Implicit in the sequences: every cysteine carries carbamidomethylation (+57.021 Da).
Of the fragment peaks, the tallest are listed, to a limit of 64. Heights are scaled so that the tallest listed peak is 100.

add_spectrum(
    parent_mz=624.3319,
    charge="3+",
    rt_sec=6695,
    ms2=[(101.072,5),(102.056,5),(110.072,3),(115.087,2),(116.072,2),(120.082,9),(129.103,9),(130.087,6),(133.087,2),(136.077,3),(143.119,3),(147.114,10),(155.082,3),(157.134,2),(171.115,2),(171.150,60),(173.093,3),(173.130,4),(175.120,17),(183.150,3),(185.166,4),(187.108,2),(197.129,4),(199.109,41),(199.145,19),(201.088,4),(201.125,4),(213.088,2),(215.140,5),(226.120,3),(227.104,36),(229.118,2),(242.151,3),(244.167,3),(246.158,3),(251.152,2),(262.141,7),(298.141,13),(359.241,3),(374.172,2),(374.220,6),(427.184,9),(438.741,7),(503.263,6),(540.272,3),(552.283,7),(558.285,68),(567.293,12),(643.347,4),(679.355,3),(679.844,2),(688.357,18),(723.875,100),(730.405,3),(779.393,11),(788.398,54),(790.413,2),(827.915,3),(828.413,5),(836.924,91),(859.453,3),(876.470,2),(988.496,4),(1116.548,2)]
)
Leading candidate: VVPEAELQEETMRIAR, 0.99
Modifications: none
Elemental formula: C79H135N23O27S
Monoisotopic mass: 1869.9618 Da
Bonds covered: 11 of 15
Protein match: Enoyl-CoA hydratase domain-containing protein 3, mitochondrial (ECHDC3, Q96DC8)
Organism: Homo sapiens
Neutral mass: 1869.974 Da
Peak labels:
- immonium Q, 101.07
- immonium E, 102.06
- a2, 171.15
- internal-EA-CO, 173.09
- y1, 175.12
- internal-VP, 197.13
- internal-PE-CO, 199.11
- b2, 199.15
- internal-EA, 201.09
- internal-PE, 227.10
- internal-LQ, 242.15
- y2, 246.16
- internal-PEA, 298.14
- y3, 359.24
- y6 2+, 374.22
- internal-PEAE, 427.18
- y7 2+, 438.74
- y8 2+, 503.26
- internal-PEAEL, 540.27
- y9-H2O 2+, 558.29
- y9 2+, 567.29
- y11-H2O 2+, 679.36
- y11-NH3 2+, 679.84
- y11 2+, 688.36
- y12 2+, 723.88
- y6-NH3, 730.41
- y13-H2O 2+, 779.39
- y13 2+, 788.40
- y14-H2O 2+, 827.92
- y14-NH3 2+, 828.41
- y14 2+, 836.92
- y7-NH3, 859.45
- y7, 876.47
- y8-NH3, 988.50
- y9-NH3, 1116.55

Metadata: The biological source of the sample is Homo sapiens. Sample details: method: Q Exactive, LC-MS/MS. The enzyme used for digestion was trypsin. The spectra were recorded with HCD fragmentation.